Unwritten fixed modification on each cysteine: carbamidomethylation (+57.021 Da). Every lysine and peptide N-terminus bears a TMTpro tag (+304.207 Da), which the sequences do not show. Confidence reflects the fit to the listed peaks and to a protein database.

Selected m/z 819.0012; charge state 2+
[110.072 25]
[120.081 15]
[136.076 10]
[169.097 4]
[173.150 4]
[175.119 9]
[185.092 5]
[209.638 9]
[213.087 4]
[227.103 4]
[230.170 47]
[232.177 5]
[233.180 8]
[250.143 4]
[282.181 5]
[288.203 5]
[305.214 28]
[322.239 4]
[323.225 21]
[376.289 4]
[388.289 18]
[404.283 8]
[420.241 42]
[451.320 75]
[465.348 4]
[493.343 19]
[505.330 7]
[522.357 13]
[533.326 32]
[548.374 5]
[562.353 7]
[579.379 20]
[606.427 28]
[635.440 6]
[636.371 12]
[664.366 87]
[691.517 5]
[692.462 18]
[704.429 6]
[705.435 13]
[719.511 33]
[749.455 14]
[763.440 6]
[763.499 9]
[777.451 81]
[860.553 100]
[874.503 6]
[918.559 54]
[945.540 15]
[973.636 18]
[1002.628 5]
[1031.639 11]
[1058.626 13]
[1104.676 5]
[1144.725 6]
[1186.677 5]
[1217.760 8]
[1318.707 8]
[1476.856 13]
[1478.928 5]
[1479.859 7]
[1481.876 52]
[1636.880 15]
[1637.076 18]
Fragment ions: PA internal at 169.097, LPA internal at 282.181, intact tag at 305.214, b1 at 420.241, y1 at 451.320, a2 at 505.330, b2 at 533.326, y2-NH3 at 562.353, y2 at 579.379, a3 at 636.371, b3 at 664.366, y3 at 692.462, a4 at 749.455, y4 at 763.499, b4 at 777.451, y5 at 860.553, b5 at 874.503, b6 at 945.540, y6 at 973.636, b7 at 1058.626, y7 at 1104.676, b8 at 1186.677, y8 at 1217.760
Best candidate: DLMLPALQK
Probability correct: 99%
Molecular formula: C62[13C]14H131N13[15N]4O19S; Mass error: -0.0 ppm; Bond coverage: 8 of 8; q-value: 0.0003; Protein match: EIF-2-alpha kinase activator GCN1 (GCN1, A0A9F2WDM8); Order not fixed by the main ion series: none

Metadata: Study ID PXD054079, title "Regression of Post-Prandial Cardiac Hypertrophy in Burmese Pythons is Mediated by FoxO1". The sample originates from Python bivittatus. Sample details: material: heart ventricle tissue; mixed: pooled feeding timepoints (TMT multiplex). The proteins were cleaved with trypsin. For these measurements the instrument was Q Exactive HF-X. The peak lists were processed by MaxQuant, which moves fragments of known charge to their 1+ m/z.